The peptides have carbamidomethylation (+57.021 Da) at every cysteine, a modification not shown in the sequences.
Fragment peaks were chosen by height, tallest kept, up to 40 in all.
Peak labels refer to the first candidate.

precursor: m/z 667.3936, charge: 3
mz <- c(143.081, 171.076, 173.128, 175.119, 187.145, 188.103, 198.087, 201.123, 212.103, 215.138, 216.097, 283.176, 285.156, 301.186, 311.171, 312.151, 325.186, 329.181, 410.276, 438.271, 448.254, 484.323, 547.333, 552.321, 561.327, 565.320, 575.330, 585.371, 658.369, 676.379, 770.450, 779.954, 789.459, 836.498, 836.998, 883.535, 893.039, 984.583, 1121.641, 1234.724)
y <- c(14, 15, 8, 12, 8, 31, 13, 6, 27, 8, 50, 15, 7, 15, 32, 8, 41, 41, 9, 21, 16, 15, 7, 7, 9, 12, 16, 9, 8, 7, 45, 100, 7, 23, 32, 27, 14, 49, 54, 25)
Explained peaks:
175.119: y1+
187.145: TL-CO internal
188.103: a2+
198.087: b2-H2O+
212.103: PN internal
215.138: TL internal
216.097: b2+
301.186: a3+
311.171: b3-H2O+
325.186: LPN internal
329.181: b3+
438.271: LLPN internal
484.323: y4+
552.321: y10-H2O++
561.327: y10++
575.330: PNILH internal
585.371: y5+
676.379: PNILHT internal
770.450: y7+
779.954: y14++
836.498: y15++
836.998: y15++ M+1
883.535: y8+
893.039: y16++
984.583: y9+
1121.641: y10+
1234.724: y11+
Putative IDs:
* NTLLPNILHTIGQTPLVR: 99%
Chemical formula: C90H154N26O25
Monoisotopic mass: 1999.1578 Da
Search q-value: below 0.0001
Protein match: Cystathionine beta-synthase (100115316, A0A7M7GAW2)
Protein positions: 35-52
Protein's organism: Nasonia vitripennis
Neutral mass: 1999.159 Da

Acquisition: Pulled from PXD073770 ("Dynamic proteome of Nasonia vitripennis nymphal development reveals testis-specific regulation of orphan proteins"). Sample: Nasonia vitripennis. The peptides result from digestion with trypsin. Instrument: Q Exactive HF.